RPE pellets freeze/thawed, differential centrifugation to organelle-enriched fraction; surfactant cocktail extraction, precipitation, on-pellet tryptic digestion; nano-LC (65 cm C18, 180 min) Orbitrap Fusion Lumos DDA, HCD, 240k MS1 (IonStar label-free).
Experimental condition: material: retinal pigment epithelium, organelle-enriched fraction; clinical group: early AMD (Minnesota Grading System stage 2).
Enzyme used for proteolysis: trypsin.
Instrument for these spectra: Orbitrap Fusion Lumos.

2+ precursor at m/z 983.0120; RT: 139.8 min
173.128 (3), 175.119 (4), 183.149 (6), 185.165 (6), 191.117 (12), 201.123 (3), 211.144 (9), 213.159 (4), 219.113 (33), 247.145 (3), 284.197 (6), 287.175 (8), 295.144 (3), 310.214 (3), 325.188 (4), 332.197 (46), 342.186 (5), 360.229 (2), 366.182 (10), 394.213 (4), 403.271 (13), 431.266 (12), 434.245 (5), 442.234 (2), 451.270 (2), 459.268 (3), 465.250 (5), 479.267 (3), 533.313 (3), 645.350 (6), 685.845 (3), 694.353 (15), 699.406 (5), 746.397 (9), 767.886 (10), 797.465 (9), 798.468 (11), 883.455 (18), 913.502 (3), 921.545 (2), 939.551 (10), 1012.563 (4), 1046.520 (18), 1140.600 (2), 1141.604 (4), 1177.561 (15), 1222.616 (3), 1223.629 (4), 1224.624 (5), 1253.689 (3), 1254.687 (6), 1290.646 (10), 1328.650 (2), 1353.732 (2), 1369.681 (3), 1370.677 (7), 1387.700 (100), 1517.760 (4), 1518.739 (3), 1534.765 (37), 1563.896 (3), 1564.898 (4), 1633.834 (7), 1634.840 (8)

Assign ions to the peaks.
y1 = 175.119, y4 = 459.268, y5 = 645.350, y6 = 746.397, y7 = 883.455, y8 = 1046.520, y9 = 1177.561, y10 = 1290.646, y11 = 1387.700, y11++ = 694.353, y12 = 1534.765, y12++ = 767.886, y13 = 1633.834, b2 = 219.113, b3 = 332.197, b4 = 431.266, y11-H2O = 1369.681, y11-NH3 = 1370.677, y11-NH3++ = 685.845, a2 = 191.117, a4 = 403.271, internal-PL-CO = 183.149, internal-LV-CO = 185.165, internal-PL = 211.144, internal-LV = 213.159, internal-VF = 247.145, internal-ALV = 284.197, internal-PLM = 342.186, internal-LVF = 360.229, y13 13C = 1634.840

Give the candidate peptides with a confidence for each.
FALVFPLMYHTWNGIR (0.99)

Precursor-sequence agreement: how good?
The theoretical m/z is 983.0138, which gives an error of -1.9 ppm.